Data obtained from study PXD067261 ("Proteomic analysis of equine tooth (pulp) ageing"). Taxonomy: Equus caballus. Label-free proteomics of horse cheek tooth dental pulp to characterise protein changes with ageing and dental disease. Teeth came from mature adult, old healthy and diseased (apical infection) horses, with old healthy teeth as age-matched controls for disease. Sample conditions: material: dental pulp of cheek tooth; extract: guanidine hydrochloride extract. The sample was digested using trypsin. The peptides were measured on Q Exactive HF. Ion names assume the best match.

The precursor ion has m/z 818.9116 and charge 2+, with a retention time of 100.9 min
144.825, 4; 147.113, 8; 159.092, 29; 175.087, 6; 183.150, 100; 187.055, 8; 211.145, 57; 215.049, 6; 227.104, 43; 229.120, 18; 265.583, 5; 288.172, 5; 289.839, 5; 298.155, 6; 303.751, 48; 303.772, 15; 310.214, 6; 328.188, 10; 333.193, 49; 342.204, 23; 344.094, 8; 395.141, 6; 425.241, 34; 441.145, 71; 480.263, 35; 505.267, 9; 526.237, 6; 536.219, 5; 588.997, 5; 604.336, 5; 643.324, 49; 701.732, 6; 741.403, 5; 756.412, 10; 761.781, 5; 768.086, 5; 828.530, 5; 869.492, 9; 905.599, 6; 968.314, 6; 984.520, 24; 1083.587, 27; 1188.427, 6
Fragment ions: y1 at 147.113; y2 at 333.193; y3 at 480.263; y4 at 643.324; y5 at 756.412; y6 at 869.492; y7 at 984.520; y8 at 1083.587; b2 at 215.049; b3 at 344.094; b4 at 441.145; b5-H2O at 536.219; a2 at 187.055; int. PL-CO at 183.150; int. PL at 211.145; int. EP at 227.104; int. DL at 229.120; int. PLV at 310.214; int. LVD at 328.188; int. DLI at 342.204; int. PLVD at 425.241; int. DLIY at 505.267; imm. W at 159.092
Putative peptide: C[+39.9949]AEPLVDLIYFWK
Confidence: moderate